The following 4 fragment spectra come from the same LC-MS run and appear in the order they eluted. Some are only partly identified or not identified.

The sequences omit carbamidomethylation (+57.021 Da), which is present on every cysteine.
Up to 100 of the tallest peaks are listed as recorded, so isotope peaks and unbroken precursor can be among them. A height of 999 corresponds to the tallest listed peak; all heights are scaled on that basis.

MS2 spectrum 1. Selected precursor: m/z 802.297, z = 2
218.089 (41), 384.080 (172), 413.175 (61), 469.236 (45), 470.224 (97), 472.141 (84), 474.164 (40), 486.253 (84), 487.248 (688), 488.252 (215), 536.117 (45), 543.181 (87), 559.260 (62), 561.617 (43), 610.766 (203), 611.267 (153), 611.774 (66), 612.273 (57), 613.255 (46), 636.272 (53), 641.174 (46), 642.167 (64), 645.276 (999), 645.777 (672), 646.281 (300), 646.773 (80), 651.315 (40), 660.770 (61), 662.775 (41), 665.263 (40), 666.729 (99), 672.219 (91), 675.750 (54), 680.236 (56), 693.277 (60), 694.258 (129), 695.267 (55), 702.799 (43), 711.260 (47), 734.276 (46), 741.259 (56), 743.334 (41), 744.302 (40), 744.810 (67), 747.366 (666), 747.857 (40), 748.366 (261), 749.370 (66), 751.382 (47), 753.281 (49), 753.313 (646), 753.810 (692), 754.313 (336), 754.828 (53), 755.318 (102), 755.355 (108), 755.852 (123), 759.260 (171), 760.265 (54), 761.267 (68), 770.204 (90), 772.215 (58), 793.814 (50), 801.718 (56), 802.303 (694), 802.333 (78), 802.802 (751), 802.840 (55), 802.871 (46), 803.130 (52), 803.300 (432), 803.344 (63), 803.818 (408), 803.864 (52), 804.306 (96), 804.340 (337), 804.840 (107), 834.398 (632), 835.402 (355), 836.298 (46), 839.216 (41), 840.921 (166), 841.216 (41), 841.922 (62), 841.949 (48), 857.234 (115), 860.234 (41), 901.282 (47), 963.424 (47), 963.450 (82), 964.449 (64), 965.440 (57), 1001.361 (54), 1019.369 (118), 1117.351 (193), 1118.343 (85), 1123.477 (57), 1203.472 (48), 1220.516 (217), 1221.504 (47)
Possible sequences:
- SES(ph)PCESPYPNEK, very likely
PTMs: phosphorylation on S3
Matched peaks:
b3 384.080
y4-H2O 469.236
y4-NH3 470.224
int PCES 474.164
y4 487.248
y4 isotope 488.252
b5-H3PO4 543.181
y10++ 610.766
y10++ isotope 611.267
y10++ 2nd isotope 611.774
y10++ 3rd isotope 612.273
b5 641.174
y11-H3PO4++ 645.276
y11-H3PO4++ isotope 645.777
y11-H3PO4++ 2nd isotope 646.281
b6-H3PO4 672.219
y11++ 694.258
int PCESPY 734.276
y6 747.366
y6 isotope 748.366
y6 2nd isotope 749.370
prec-H3PO4++ 753.313
prec-H3PO4++ isotope 753.810
prec-H3PO4++ 2nd isotope 754.313
b7-H3PO4 759.260
b7-H3PO4 isotope 760.265
b6 770.204
prec++ 802.303
prec++ isotope 802.802
y7 834.398
y7 isotope 835.402
b7-H2O 839.216
b7 857.234
y8 963.450
y8 isotope 964.449
b9-H3PO4 1019.369
b9 1117.351
y9 1123.477
y10 1220.516

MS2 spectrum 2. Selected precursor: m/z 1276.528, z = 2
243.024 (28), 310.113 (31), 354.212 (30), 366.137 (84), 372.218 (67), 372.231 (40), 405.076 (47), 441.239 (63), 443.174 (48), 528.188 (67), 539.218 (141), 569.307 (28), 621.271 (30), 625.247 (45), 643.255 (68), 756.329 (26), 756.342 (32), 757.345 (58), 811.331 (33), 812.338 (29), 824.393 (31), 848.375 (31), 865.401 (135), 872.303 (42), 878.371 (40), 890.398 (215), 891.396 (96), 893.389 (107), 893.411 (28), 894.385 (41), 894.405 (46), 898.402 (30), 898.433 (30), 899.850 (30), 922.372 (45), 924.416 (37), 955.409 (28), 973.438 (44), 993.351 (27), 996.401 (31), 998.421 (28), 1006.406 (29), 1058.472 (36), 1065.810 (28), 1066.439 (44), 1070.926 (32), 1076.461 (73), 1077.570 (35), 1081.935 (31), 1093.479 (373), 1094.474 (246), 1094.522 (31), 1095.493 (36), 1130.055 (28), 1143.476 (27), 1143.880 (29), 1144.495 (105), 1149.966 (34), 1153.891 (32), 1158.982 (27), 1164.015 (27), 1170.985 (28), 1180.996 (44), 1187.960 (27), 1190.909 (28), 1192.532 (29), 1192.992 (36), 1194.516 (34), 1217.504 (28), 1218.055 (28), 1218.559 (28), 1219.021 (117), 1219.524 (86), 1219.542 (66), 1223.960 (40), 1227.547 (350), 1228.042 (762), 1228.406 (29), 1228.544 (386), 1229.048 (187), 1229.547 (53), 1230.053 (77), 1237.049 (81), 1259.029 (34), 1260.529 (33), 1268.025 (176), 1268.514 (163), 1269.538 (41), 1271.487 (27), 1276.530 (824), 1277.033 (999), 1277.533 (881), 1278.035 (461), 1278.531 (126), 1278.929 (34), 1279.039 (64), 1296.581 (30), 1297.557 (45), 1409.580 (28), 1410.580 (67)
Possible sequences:
- APSEEELHGDQTDFGQGSQS(ph)PQK, very likely
PTMs: phosphorylation on S20
Matched peaks:
int HGD 310.113
y3-H2O 354.212
y3 372.218
y4-H3PO4 441.239
int PSEE 443.174
y4 539.218
y5-H3PO4 569.307
b6-H2O 625.247
b6 643.255
b7 756.342
y7 811.331
y7 isotope 812.338
a8 865.401
b8 893.389
b8 isotope 894.385
y9-H3PO4 898.433
y8-NH3 922.372
y17++ 955.409
y9 996.401
b19-H2O++ 998.421
b20-H2O++ 1081.935
y10 1143.476
prec-H3PO4++ 1227.547
prec-H3PO4++ isotope 1228.042
prec-H3PO4++ 2nd isotope 1228.544
prec-H3PO4++ 3rd isotope 1229.048
prec-NH3++ 1268.025
prec++ 1276.530
prec++ isotope 1277.033
prec++ 2nd isotope 1277.533
prec++ 3rd isotope 1278.035
b13 1409.580

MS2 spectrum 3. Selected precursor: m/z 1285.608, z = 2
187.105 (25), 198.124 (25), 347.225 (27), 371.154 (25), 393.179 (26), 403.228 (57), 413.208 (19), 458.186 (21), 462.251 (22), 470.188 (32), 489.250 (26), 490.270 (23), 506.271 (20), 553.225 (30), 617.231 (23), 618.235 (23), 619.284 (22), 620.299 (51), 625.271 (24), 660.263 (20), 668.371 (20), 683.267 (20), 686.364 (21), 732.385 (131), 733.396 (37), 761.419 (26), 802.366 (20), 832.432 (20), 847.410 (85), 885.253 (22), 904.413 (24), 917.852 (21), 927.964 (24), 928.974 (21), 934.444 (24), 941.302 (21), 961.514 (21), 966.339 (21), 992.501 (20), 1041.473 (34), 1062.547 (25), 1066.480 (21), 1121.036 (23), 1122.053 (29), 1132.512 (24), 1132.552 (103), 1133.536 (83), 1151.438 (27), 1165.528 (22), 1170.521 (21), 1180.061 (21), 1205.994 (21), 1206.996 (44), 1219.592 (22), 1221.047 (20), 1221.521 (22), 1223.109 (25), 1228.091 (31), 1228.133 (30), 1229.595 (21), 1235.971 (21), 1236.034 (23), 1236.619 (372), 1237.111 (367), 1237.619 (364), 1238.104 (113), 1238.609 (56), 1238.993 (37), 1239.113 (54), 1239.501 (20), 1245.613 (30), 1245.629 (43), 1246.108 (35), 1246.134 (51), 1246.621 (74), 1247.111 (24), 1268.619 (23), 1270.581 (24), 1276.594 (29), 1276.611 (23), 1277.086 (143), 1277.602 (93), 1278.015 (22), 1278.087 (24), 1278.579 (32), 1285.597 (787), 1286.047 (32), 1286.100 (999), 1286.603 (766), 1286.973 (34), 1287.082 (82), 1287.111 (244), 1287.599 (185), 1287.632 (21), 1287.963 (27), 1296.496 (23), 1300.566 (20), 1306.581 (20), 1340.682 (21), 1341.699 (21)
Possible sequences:
- STSTLEIQPSRAS(ph)PTSDIESVER, toss-up
- STSTLEIQPS(ph)RASPTSDIESVER, long shot
- S(ph)TSTLEIQPSRASPTSDIESVER, long shot
Matched peaks under the best match:
y3 403.228
y4 490.270
b6 619.284
b7 732.385
y7 847.410
y8 934.444
y10 1132.552
prec-H3PO4++ 1236.619
prec-H3PO4++ isotope 1237.111
prec-H3PO4++ 2nd isotope 1237.619
prec-H2O++ 1276.594
prec-NH3++ 1277.086
prec++ 1285.597
prec++ isotope 1286.100
prec++ 2nd isotope 1286.603
prec++ 3rd isotope 1287.111
b13-H3PO4 1340.682

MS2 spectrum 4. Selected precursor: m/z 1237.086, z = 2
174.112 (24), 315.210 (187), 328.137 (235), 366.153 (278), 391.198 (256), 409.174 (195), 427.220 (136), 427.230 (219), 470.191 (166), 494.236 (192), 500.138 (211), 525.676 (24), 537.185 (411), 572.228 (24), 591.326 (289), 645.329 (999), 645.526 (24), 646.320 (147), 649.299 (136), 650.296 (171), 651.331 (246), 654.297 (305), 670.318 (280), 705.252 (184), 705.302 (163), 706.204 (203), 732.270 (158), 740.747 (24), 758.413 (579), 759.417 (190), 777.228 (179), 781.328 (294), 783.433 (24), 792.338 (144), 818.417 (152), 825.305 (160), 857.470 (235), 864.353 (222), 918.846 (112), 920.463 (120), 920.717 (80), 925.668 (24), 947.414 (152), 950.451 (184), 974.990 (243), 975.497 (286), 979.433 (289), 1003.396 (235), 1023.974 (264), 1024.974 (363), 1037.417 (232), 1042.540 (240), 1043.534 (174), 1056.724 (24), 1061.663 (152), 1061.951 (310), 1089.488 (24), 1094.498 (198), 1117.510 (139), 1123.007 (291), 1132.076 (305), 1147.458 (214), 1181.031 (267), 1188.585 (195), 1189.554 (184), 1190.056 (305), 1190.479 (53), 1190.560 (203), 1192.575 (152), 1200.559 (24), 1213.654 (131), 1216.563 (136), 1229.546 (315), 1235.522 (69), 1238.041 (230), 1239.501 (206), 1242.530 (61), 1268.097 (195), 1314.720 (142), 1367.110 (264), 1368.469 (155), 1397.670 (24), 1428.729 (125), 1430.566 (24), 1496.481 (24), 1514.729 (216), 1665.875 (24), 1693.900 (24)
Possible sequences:
- AQNLPQS(ph)PENTDLQVIPGSQTR, very likely
PTMs: phosphorylation on S7
Matched peaks:
b4 427.230
y6 645.329
y7 758.413
y7 isotope 759.417
b8-H3PO4 818.417
y8 857.470
y18-H3PO4++ 974.990
y18-H3PO4++ isotope 975.497
y18++ 1023.974
y21-H2O++ 1192.575
y11 1213.654
b11-H2O 1242.530
y12 1314.720
y13 1428.729

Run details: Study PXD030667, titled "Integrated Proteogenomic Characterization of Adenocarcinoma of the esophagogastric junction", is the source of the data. Sampled organism(s): Homo sapiens. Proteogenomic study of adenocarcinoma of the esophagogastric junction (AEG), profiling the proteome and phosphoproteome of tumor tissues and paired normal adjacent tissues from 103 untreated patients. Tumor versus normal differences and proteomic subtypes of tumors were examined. For digestion, trypsin was used. Data were collected on autoflex.